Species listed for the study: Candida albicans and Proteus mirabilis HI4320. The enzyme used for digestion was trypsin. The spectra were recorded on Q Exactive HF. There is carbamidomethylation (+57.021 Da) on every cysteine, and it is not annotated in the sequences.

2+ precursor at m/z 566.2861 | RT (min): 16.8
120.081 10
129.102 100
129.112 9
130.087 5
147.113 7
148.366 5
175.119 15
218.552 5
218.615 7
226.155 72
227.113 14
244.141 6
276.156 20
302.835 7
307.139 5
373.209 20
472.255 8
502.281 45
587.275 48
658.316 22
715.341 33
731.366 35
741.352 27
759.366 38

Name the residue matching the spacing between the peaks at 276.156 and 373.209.
With a residue mass of 97.053, proline (P) matches the gap of 97.053.

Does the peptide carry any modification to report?
Yes, this peptide carries deamidation on N5.

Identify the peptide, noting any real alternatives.
1. SRVEN[+0.9840]ATPKE	confident

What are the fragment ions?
{"imm R": 129.112, "b2-NH3": 227.113, "b2": 244.141, "y2": 276.156, "y3": 373.209, "b4": 472.255, "b5": 587.275, "b6": 658.316, "a7": 731.366, "b7-H2O": 741.352, "b7": 759.366}

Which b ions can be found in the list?
b2, b4, b5, b6 and b7.

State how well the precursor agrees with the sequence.
+0.8 ppm, based on a calculated m/z of 566.2857.

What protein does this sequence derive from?
Integration host factor subunit alpha (ihfA, B4ETL2, Proteus mirabilis), residues 89 to 98.

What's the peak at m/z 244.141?
Peak at m/z 244.141, assigned b2: the first 2 residues (SR), charge 1+.